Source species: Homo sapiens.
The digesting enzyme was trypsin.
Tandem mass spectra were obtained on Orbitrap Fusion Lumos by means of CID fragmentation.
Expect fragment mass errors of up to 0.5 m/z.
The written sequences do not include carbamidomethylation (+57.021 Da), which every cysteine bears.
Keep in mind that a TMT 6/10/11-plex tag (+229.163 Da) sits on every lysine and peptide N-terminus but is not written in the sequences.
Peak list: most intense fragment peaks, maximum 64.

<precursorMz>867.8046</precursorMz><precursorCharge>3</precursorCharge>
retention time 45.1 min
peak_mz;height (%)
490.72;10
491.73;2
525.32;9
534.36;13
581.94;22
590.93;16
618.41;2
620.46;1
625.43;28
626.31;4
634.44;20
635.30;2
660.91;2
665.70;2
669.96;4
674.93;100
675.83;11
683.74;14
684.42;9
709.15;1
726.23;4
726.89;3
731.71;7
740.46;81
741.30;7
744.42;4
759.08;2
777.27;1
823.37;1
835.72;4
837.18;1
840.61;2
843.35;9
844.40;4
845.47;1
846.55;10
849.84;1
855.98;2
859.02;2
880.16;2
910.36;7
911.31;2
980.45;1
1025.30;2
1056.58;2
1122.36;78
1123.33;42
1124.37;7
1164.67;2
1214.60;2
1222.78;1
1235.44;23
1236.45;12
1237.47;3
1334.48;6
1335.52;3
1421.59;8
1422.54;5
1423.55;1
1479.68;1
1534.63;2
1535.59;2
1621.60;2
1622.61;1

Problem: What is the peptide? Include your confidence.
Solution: MLAQAVHSLSVIPDSGYISEVR, probability 0.99

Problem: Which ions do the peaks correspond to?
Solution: b7++ (490.72) | b8-H2O++ (525.32) | b8++ (534.36) | b9-H2O++ (581.94) | b9++ (590.93) | b10-H2O++ (625.43) | b10++ (634.44) | b11-H2O++ (674.93) | b11++ (683.74) | b5-H2O (726.23) | b12++ (740.46) | b5 (744.42) | b6 (843.35) | b6 isotope (844.40) | b14++ (846.55) | y16++ (880.16) | y8 (910.36) | y8 isotope (911.31) | b18++ (1056.58) | y10 (1122.36) | y10 isotope (1123.33) | b20++ (1164.67) | y11 (1235.44) | y11 isotope (1236.45) | y12 (1334.48) | y12 isotope (1335.52) | y13 (1421.59) | y13 isotope (1422.54) | b12 (1479.68) | y14 (1534.63) | y14 isotope (1535.59) | y15 (1621.60) | y15 isotope (1622.61)

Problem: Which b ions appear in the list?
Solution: b5, b6, b7, b8, b9, b10, b11, b12, b14, b18 and b20.

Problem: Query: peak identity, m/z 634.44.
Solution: Ion: b10++. m/z: 634.44. Corresponds to the first 10 residues (MLAQAVHSLS), charge 2+.

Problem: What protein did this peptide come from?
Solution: TNF receptor-associated factor 6 (TRAF6, Q9Y4K3), residues 272 to 293.